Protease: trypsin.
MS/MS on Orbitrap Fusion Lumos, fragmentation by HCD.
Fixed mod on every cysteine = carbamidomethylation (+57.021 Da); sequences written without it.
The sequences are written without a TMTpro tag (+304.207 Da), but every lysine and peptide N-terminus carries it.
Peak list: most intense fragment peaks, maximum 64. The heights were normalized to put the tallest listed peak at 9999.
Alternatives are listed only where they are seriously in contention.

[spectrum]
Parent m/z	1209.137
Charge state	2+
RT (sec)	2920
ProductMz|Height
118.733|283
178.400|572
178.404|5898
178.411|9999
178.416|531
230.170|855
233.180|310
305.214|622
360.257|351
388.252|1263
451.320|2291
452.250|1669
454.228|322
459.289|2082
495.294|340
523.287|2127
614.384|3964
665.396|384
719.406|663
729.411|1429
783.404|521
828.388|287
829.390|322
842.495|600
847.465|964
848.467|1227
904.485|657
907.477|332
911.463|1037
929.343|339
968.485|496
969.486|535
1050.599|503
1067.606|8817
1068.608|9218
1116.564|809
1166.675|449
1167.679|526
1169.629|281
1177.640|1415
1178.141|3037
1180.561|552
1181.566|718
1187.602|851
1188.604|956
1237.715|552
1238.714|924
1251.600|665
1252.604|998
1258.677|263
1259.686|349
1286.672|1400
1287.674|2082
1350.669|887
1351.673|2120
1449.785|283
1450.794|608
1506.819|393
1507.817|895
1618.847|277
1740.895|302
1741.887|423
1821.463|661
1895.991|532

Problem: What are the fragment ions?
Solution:
whole tag	305.214
y1	451.320
b1	452.250
internal PGALD	454.228
b2-CH4SO	459.289
a2	495.294
b2	523.287
y2	614.384
b4-CH4SO	719.406
y3	729.411
b4	783.404
y4	842.495
b5-CH4SO	847.465
b6-CH4SO	904.485
b5	911.463
b6	968.485
b6 iso1	969.486
y7	1067.606
y7 iso1	1068.608
b8-CH4SO	1116.564
y8	1166.675
y8 iso1	1167.679
b8	1180.561
b8 iso1	1181.566
b9-CH4SO	1187.602
b9-CH4SO iso1	1188.604
y9	1237.715
b9	1251.600
b9 iso1	1252.604
b10-CH4SO	1286.672
b10-CH4SO iso1	1287.674
b10	1350.669
y11	1449.785
y12	1506.819

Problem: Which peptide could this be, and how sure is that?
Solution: M(+15.99)APYQGPDAVPGALDYK [0.99]

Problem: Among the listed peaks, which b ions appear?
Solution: b1, b2, b4, b5, b6, b8, b9 and b10.